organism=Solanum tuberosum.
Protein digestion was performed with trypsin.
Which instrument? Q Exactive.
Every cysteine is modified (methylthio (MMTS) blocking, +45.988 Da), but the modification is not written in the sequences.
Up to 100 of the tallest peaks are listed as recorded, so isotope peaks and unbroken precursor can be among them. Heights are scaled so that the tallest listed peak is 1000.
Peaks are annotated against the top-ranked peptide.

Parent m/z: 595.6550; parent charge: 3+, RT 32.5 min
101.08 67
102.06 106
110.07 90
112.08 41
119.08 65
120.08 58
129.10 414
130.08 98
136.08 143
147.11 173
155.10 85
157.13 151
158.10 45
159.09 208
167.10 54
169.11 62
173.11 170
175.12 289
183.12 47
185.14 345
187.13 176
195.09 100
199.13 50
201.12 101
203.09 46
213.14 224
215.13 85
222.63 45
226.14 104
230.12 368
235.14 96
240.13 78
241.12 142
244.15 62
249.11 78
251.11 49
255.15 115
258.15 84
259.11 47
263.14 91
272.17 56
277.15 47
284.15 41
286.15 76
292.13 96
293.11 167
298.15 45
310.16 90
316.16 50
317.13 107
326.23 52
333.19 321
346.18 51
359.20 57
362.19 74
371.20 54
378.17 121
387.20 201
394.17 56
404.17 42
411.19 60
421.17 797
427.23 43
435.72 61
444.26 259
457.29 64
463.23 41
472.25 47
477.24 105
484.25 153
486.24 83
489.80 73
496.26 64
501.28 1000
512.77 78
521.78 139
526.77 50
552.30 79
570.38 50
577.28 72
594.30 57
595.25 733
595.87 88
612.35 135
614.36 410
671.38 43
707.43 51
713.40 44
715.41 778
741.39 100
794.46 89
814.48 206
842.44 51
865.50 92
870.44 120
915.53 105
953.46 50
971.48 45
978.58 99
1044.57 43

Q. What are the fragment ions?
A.
- y(1) +R, 175.12
- y(4) +PAT, 444.26
- y(4)^2, 222.63
- y(5) +G, 501.28
- y(6) +L, 614.36
- y(7) +T, 715.41
- y(8) +V, 814.48
- y(9) +T, 915.53
- y(10) +E, 1044.57
- b(3) +TRE, 387.20
- b(4) +P, 484.25
- b(5) +K, 612.35
- b(6) +E, 741.39
- b(6)^2, 371.20
- b(7) +E, 870.44
- b(7)^2, 435.72
- b(8) +T, 971.48
- b(8)^2, 486.24
- y(4)-17, 427.23
- b(6)-18^2, 362.19
- b(8)-18, 953.46
- b(8)-18^2, 477.24
- b(9)-18^2, 526.77
- a(3), 359.20
- a(6), 713.40
- a(7), 842.44
- imm. E, 102.06

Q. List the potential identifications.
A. TREPKEETVTLGPATR
Match probability: 99%